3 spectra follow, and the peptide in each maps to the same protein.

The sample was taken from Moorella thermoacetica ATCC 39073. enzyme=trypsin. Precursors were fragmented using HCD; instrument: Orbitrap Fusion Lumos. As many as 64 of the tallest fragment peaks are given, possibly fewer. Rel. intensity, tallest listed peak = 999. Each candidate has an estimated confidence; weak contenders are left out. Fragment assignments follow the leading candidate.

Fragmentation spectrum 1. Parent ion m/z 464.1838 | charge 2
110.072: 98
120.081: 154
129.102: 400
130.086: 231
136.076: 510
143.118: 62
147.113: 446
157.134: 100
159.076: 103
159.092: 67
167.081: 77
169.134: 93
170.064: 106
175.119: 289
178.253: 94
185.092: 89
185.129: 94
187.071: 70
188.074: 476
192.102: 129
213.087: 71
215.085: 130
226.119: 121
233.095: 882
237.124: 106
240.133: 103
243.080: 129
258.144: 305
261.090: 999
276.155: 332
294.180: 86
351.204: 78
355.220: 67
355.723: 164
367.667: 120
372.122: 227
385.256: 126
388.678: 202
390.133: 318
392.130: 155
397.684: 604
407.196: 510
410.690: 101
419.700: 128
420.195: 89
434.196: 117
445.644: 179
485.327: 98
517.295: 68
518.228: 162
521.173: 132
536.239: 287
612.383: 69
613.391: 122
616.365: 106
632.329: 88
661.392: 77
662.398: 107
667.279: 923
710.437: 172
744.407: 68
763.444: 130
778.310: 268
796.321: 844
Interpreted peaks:
147.113,y1
276.155,y2
407.196,y3
536.239,y4
667.279,y5
796.321,y6
261.090,b2
392.130,b3
521.173,b4
129.102,y1-H2O
130.086,y1-NH3
258.144,y2-H2O
518.228,y4-H2O
778.310,y6-H2O
243.080,b2-H2O
233.095,a2
372.122,int(EME-H2O)
390.133,int(EME)
Match: MEMEMEK (0.99)

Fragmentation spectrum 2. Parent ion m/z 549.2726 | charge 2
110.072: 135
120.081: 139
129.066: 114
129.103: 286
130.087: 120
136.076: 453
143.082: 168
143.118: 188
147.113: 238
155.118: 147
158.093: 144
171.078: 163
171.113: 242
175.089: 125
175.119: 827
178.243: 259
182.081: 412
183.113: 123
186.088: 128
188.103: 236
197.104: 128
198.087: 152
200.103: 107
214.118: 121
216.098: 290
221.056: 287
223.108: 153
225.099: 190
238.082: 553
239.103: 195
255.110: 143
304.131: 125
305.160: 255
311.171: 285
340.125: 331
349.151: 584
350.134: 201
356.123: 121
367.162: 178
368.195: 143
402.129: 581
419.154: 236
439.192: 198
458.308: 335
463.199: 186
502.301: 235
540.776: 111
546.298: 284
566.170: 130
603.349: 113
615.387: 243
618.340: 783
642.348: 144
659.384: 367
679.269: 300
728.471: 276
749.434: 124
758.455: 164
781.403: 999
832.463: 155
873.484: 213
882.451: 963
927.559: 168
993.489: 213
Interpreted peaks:
175.119,y1
458.308,y4
618.340,y5
781.403,y6
882.451,y7
216.098,b2
158.093,y1-NH3
198.087,b2-H2O
188.103,a2
136.076,imm(Y)
Match: NTTYC[+57.0215]AIVR (0.99)

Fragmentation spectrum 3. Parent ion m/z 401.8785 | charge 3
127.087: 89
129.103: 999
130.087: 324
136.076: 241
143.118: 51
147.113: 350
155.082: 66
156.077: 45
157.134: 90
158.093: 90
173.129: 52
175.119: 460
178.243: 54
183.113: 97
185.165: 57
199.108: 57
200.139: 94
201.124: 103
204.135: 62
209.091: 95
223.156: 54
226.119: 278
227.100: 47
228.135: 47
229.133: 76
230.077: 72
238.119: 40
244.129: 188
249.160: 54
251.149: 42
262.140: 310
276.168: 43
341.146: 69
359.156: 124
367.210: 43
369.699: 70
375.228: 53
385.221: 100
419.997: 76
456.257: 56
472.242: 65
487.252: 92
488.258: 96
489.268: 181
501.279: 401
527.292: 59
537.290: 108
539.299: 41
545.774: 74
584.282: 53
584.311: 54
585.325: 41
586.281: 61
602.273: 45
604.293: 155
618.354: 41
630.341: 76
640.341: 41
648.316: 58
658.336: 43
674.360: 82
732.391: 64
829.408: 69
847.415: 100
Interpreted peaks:
147.113,y1
262.140,y2
375.228,y3
489.268,y4
604.293,y5
732.391,y6
847.415,y7
488.258,y8++
545.774,y9++
472.242,b4
829.408,b7
129.103,y1-H2O
130.087,y1-NH3
244.129,y2-H2O
586.281,y5-H2O
201.124,a2
359.156,int(DKD)
487.252,int(DKDK)
Match: LDKDKDNIDK (0.99)

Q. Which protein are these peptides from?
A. Uncharacterized protein (Moth_0317, Q2RLN8).

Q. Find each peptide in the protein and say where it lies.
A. MEMEMEK (1-7), LDKDKDNIDK (124-133), NTTYCAIVR (141-149).

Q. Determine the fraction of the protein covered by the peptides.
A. Coverage 13% (26/200 residues).